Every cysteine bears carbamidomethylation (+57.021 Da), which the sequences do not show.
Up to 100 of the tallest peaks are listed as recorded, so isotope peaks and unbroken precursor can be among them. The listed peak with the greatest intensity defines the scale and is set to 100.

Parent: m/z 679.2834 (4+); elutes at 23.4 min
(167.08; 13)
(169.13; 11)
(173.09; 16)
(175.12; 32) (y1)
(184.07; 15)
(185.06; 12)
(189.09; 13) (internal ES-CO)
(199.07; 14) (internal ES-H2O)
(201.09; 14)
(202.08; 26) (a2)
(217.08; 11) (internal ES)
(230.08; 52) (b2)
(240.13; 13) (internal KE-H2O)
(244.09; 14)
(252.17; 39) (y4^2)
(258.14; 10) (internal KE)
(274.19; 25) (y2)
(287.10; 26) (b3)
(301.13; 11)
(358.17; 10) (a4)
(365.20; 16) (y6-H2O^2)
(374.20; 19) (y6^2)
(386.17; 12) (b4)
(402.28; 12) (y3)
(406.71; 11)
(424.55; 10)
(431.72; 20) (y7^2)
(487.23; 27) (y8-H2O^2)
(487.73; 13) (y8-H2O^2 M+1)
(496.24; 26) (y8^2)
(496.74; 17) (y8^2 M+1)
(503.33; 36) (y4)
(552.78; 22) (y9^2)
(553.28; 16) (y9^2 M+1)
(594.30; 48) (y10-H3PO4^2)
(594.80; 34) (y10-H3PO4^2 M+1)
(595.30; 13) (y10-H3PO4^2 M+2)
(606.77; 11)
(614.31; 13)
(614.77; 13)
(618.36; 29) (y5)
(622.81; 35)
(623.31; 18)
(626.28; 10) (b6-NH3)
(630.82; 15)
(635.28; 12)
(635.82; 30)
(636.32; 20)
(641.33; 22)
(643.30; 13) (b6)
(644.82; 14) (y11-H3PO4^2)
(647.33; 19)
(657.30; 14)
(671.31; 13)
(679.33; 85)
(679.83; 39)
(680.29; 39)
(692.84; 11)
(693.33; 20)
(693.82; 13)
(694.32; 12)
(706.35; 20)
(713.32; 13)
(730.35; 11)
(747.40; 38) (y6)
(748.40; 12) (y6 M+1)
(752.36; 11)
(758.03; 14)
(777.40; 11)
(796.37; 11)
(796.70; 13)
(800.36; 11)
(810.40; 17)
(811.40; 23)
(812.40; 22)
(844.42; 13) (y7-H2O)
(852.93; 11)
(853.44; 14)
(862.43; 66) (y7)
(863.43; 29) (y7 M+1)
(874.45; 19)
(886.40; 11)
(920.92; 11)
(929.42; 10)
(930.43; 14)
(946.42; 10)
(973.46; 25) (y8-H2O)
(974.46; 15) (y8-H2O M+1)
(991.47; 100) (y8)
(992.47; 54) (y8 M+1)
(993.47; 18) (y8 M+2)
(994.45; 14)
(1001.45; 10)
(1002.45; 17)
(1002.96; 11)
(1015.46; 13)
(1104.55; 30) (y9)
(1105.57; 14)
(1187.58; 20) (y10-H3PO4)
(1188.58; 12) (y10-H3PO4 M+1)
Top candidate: NDGVKESSES[Phospho]TNTT[Phospho]IEDEDTKVR (50%); NDGVKESS[Phospho]ESTNTT[Phospho]IEDEDTKVR (10%); NDGVKESSES[Phospho]TNT[Phospho]TIEDEDTKVR (10%); NDGVKESSEST[Phospho]NTT[Phospho]IEDEDTKVR (10%); none of these (20%)
Too few site-determining ions to place the modification firmly.
Precursor neutral mass: 2713.104 Da

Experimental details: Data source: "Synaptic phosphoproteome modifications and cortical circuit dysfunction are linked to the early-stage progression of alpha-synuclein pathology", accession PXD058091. The sample was obtained from Mus musculus. Experimental condition: strain: C57; material: sensorimotor cortex homogenate; treatment: alpha-synuclein preformed fibrils; time: 3 months post-injection; extract: phosphopeptide enrichment (PolyMAC). Protease: trypsin. The fragmentation method was HCD, and the measurements were made on Orbitrap Fusion Lumos.